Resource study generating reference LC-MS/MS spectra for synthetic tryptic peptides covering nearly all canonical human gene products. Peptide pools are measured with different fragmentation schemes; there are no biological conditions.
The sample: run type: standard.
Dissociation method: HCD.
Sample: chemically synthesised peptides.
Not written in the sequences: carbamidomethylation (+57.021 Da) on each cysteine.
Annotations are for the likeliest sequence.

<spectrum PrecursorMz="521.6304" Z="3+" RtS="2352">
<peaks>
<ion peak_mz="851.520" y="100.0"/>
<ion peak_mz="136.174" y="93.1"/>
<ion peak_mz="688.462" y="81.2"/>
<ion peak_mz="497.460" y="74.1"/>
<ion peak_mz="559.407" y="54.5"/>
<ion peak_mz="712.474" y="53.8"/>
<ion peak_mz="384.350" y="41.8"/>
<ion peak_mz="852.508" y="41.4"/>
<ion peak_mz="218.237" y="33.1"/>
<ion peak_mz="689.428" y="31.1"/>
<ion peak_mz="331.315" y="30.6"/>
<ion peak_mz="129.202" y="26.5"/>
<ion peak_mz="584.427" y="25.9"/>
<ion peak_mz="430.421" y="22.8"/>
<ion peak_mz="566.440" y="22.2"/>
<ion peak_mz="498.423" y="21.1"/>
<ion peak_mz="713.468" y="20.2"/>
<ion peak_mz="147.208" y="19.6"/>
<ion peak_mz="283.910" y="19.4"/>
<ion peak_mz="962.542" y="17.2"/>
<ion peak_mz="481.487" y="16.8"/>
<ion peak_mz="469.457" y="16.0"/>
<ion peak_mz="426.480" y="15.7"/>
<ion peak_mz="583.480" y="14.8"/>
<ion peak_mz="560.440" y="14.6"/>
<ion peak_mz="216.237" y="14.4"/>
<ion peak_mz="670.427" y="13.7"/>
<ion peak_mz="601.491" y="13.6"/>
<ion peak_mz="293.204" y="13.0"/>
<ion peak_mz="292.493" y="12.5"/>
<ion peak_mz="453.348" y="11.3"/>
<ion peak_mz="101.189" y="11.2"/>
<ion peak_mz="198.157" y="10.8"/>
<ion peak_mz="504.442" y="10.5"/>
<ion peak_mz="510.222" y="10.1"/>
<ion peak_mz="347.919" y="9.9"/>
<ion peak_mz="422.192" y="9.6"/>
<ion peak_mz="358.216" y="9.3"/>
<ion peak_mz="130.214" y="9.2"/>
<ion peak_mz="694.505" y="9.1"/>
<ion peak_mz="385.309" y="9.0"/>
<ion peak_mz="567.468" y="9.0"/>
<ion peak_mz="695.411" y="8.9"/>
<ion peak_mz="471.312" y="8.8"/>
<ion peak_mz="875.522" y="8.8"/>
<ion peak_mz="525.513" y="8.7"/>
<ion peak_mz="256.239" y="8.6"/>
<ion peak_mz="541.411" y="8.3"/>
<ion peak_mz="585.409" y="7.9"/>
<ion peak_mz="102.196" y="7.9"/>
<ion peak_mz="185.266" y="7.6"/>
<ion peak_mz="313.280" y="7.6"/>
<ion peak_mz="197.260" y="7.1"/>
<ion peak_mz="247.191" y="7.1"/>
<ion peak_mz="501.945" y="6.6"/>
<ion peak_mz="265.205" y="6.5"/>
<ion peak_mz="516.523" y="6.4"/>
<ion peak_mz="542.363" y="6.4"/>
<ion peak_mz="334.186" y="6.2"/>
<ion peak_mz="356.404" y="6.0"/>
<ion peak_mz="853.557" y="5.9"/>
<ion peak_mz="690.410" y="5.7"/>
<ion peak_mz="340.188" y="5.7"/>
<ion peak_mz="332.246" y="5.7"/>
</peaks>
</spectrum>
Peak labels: [(695.411, "b7-NH3")]
What it could be:
- KLAALSQYEEVLAK | 60%